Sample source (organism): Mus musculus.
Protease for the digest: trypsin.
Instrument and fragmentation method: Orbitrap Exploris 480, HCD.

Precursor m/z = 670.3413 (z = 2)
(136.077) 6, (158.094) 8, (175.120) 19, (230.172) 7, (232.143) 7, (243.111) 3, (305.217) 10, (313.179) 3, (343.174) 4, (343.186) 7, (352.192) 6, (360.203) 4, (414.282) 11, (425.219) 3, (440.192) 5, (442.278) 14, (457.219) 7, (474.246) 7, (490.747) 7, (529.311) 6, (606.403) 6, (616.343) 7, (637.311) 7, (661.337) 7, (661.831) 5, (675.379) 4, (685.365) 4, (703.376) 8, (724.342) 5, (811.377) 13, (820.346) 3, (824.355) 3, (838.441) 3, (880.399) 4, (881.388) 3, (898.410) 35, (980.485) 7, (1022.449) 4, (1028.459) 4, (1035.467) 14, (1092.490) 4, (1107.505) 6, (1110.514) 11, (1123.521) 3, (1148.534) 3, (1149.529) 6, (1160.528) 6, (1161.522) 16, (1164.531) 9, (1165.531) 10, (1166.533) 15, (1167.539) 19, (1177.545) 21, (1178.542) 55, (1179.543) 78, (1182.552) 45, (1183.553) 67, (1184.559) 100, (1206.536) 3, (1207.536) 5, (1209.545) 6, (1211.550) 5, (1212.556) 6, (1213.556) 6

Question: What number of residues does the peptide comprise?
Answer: It contains 9 residues.

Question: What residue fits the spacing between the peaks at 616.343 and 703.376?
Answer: Subtraction gives 87.033, which matches the residue mass of serine (S) (87.032).

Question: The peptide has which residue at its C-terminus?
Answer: Arginine, written R.

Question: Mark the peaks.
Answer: 175.120 (y1) | 232.143 (y2) | 360.203 (y3) | 474.246 (y4) | 637.311 (y5) | 724.342 (y6) | 811.377 (y7) | 898.410 (y8) | 442.278 (b1) | 529.311 (b2) | 616.343 (b3) | 703.376 (b4) | 352.192 (b4^2) | 980.485 (b6) | 490.747 (b6^2) | 158.094 (y1-NH3) | 343.174 (y3-NH3) | 457.219 (y4-NH3) | 880.399 (y8-H2O) | 881.388 (y8-NH3) | 685.365 (b4-H2O) | 343.186 (b4-H2O^2) | 1148.534 (b8-NH3) | 414.282 (a1) | 675.379 (a4) | 661.337 (prec-H2O^2) | 661.831 (prec-NH3^2) | 136.077 (imm. Y) | 305.217 (cleaved tag)

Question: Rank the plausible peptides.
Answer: (+304.21)-HSSSYNQGR
Conf.: 99%

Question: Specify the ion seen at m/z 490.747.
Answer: Ion b6^2 is the peak at m/z 490.747: the first 6 residues (HSSSYN), charge 2+.

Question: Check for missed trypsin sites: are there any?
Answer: None present.

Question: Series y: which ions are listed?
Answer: y1, y2, y3, y4, y5, y6, y7 and y8.

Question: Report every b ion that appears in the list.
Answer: b1, b2, b3, b4 and b6.